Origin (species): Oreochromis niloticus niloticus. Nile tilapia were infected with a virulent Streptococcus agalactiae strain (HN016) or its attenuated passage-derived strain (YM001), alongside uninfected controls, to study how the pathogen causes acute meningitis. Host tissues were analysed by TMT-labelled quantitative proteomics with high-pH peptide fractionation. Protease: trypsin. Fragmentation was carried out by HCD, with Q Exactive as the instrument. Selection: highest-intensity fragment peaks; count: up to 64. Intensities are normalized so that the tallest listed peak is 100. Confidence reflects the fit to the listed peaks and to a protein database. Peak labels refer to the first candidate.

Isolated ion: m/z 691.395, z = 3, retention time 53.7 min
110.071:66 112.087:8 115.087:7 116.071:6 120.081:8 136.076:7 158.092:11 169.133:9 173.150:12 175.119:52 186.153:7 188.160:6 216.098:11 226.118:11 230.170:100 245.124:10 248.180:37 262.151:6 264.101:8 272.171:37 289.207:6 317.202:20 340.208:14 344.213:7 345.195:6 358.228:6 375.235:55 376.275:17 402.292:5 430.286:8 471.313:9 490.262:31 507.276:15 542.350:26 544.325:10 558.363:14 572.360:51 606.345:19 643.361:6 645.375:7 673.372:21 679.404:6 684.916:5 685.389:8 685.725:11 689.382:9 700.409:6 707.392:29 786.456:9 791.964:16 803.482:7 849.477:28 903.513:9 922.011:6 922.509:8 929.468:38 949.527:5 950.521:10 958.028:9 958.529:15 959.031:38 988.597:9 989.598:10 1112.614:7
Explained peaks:
  175.12 y1+ +R
  262.15 y2+ +S
  375.24 y3+ +L
  490.26 y4+ +D
  929.47 y8+
  700.41 y10++ +LK[TMT6plex]
  317.20 b1+ +[TMT6plex]-S
  430.29 b2+ +I
  544.33 b3+ +N
  673.37 b4+ +E
  786.46 b5+ +L
  572.36 b6++ +K[TMT6plex]
  684.92 b8++ +PQ
  791.96 b10++ +VN[Deamidated]
  849.48 b11++ +D
  949.53 b13++ +LS
  158.09 y1-NH3+
  245.12 y2-NH3+
  289.21 a1+
  402.29 a2+
  645.38 a4+
  685.39 precursor-H2O+++
  685.73 precursor-NH3+++
  112.09 immonium R-NH3
  230.17 intact tag
Interpretation: [TMT6plex]-SINELK[TMT6plex]PQVN[Deamidated]DLSR (prob. 0.98)
Mods: a TMT 6/10/11-plex tag on the N-terminus, a TMT 6/10/11-plex tag on K6 and deamidation on N10
Backbone bonds with an ion: 11 of 13
Organism: Oreochromis niloticus
Precursor neutral mass: 2071.163 Da
Residues whose order the peaks leave open: P7-Q8, V9-N10